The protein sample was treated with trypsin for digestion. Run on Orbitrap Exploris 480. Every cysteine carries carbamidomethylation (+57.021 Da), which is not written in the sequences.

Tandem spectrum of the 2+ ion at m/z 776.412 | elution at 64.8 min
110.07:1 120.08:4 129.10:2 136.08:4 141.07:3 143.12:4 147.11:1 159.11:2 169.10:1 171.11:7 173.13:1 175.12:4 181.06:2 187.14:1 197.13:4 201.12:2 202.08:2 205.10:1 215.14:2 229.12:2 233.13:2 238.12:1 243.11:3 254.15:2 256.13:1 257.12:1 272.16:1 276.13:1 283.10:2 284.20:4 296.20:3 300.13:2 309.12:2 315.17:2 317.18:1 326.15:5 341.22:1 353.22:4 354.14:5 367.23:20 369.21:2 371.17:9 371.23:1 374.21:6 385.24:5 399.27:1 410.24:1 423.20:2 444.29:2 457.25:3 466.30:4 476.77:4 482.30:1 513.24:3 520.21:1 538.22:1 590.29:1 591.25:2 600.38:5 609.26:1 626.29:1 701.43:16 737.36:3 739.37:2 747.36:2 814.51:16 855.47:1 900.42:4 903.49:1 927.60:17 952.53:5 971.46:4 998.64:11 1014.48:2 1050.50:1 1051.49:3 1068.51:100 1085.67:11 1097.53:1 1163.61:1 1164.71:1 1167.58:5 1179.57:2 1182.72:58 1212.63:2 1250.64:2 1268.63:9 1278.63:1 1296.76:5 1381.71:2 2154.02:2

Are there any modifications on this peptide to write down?
None to report.

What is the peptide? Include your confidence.
AVITVPAYFTDAQR [almost certain]

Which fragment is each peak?
175.12 y1; 374.21 y3; 590.29 y5; 737.36 y6; 900.42 y7; 971.46 y8; 1068.51 y9; 1167.58 y10; 1268.63 y11; 1381.71 y12; 171.11 b2; 284.20 b3; 385.24 b4; 1050.50 y9-H2O; 1051.49 y9-NH3; 367.23 b4-H2O; 466.30 b5-H2O; 143.12 a2; 169.10 internal PA; 173.13 internal TV-CO; 187.14 internal IT-CO; 197.13 internal VP; 201.12 internal TV; 215.14 internal IT; 369.21 internal TVPA; 120.08 immonium F; 136.08 immonium Y

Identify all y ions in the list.
y1, y3, y5, y6, y7, y8, y9, y10, y11 and y12.

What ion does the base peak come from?
Peak m/z 1068.51 -> y9: the last 9 residues (PAYFTDAQR), charge 1+.

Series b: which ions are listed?
b2, b3 and b4.